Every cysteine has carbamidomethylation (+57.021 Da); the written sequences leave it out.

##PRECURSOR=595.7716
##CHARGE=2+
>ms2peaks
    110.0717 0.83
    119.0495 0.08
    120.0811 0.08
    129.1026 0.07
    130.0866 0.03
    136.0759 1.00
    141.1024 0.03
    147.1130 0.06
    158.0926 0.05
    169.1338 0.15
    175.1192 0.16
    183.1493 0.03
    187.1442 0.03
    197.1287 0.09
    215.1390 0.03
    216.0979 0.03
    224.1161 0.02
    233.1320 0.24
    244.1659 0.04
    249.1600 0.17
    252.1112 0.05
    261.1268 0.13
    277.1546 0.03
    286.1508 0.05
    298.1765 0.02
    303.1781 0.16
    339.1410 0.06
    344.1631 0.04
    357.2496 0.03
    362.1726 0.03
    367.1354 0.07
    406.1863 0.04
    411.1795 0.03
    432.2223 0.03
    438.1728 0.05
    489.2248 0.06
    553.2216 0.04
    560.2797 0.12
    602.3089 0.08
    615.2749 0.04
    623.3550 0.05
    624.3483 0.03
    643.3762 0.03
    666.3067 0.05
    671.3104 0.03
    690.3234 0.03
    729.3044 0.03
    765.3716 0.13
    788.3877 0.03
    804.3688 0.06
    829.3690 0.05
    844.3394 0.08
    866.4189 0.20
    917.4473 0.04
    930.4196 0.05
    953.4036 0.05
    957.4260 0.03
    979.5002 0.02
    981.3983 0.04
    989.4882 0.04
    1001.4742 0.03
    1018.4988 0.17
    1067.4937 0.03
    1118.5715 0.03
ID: M(ox)LTYLM(ox)CAR
Reliability: 99%
Alternatives: none
Modifications: oxidation on M1 and oxidation on M6 | Monoisotopic mass: 1189.5294 Da | Mass error: -0.6 ppm | Cleavages seen: 6 of 8 | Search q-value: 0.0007 | Measured neutral mass: 1189.529 Da | Order taken from the database: M1-L2, C7-A8
Fragment matches:
imm. Y	136.0759
y1-NH3	158.0926
y1	175.1192
b2-CH4SO	197.1287
a2	233.1320
b2	261.1268
b3-CH4SO	298.1765
b3-H2O	344.1631
b3	362.1726
y3	406.1863
y4-CH4SO	489.2248
y4	553.2216
y5-CH4SO	602.3089
y5	666.3067
y6-CH4SO	765.3716
y6	829.3690
y7-CH4SO	866.4189
y7	930.4196
y8-CH4SO	979.5002

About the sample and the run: The study covers Spodoptera frugiperda and Trichoplusia ni. Sample conditions: strain: Sf21; material: cells; extract: tryptic peptides, high pH reversed-phase prefractionated; method: MaxQuant Andromeda peak list, HCD FTMS. The digest was prepared with trypsin. Charge deconvolution was applied to those fragments whose charge was readable.